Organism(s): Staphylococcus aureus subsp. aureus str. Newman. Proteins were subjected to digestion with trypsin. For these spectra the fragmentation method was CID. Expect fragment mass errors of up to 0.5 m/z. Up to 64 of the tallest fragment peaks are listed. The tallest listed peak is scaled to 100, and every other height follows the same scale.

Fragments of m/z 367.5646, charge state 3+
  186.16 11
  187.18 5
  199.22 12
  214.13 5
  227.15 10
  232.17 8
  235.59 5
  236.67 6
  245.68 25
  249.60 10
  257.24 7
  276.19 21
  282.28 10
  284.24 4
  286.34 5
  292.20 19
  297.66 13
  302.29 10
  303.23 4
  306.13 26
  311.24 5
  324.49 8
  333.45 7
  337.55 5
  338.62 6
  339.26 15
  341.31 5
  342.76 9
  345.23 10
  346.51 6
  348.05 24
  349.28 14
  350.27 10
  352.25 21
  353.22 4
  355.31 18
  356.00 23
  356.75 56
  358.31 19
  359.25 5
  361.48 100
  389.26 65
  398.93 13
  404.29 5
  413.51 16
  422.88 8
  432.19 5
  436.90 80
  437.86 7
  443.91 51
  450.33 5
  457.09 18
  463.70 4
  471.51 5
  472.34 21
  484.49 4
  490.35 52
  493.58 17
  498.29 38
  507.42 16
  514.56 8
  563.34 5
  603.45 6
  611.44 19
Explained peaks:
mz,ion
245.68,y4²⁺
249.60,b4²⁺
257.24,b2
276.19,y2
302.29,y5²⁺
306.13,b5²⁺
352.25,b3-H2O
356.75,b6²⁺
389.26,y3
413.51,b7²⁺
422.88,y7²⁺
490.35,y4
498.29,b4
603.45,y5
611.44,b5
Suggested sequence: AK[Carbamidomethyl]LQITLTR
Confidence in the match: 40%
Alternative assignments: [Carbamidomethyl]-AKLQITLTR, 30%
Localization is not certain.